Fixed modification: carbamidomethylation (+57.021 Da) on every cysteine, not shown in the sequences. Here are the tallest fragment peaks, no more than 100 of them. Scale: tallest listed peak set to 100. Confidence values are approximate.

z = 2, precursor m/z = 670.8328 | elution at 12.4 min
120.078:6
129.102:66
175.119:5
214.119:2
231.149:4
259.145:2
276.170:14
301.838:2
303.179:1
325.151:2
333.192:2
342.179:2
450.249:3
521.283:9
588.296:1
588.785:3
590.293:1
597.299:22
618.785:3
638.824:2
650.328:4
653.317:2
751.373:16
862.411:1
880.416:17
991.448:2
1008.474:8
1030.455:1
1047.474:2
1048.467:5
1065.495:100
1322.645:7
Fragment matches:
175.119	y(1)
303.179	y(2)
450.249	y(3)
521.283	y(4)
650.328	y(5)
751.373	y(6)
880.416	y(7)
1008.474	y(8)
1065.495	y(9)
597.299	y(10)²⁺
276.170	b(2)
333.192	b(3)
590.293	b(5)
862.411	y(7)-H2O
991.448	y(8)-NH3
1048.467	y(9)-NH3
588.296	y(10)-H2O²⁺
588.785	y(10)-NH3²⁺
259.145	b(2)-NH3
First choice: FKGQETEAFQR, probability 99%
Modified residues: none | Calculated monoisotopic mass: 1339.6521 Da | Error: -0.8 ppm | Protein match: AB hydrolase-1 domain-containing protein (SMACR_05061, A0A8S8ZRK5) | Residues: 151-161

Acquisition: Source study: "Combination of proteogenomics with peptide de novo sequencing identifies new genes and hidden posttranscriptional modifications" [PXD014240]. Biological source: Sordaria macrospora. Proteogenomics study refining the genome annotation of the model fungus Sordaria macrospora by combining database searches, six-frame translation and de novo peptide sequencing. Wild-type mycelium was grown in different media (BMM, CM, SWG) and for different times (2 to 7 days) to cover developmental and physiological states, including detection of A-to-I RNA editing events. Sample details: strain: R19027 (wild type); genotype: wild type; genome: PRJNA391581; material: mycelium; time: 7 days; medium: BMM liquid medium; method: trypsin digestion, pH 8. The proteins had been digested by trypsin.